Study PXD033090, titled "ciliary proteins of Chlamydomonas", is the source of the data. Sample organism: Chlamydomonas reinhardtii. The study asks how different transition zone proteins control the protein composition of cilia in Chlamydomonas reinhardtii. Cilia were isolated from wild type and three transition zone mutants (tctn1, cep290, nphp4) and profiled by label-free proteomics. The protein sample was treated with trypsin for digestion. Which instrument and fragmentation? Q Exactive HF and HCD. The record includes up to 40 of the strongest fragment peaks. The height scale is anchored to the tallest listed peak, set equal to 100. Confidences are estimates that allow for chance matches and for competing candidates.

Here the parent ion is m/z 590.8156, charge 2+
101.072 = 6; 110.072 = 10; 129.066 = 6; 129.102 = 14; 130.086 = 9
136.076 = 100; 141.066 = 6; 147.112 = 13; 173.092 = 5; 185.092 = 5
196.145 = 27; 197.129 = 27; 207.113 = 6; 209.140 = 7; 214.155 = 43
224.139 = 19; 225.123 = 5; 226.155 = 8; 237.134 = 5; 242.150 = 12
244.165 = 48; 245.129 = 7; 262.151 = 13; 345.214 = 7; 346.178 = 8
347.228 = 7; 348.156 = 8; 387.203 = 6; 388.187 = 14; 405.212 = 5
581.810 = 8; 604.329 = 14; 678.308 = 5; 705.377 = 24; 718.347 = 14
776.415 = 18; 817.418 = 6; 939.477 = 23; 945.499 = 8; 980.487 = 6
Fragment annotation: 147.112: y1 +K, 244.165: y2 +P, 345.214: y3 +T, 604.329: y6 +GTT, 705.377: y7 +T, 776.415: y8 +A, 939.477: y9 +Y, 242.150: b2 +QL, 405.212: b3 +Y, 129.102: y1-H2O, 130.086: y1-NH3, 226.155: y2-H2O, 224.139: b2-H2O, 225.123: b2-NH3, 387.203: b3-H2O, 388.187: b3-NH3, 101.072: a1, 214.155: a2, 581.810: parent-H2O²⁺, 173.092: int AT, 136.076: imm(Y)
Assignment: QLYATGTTTPK
Confidence: 0.99
Competing matches: none
Mods: none
Error: +2.6 ppm
Cleavages seen: 7 of 10
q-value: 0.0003
Precursor neutral mass: 1179.617 Da
Termini: one end was not made by the enzyme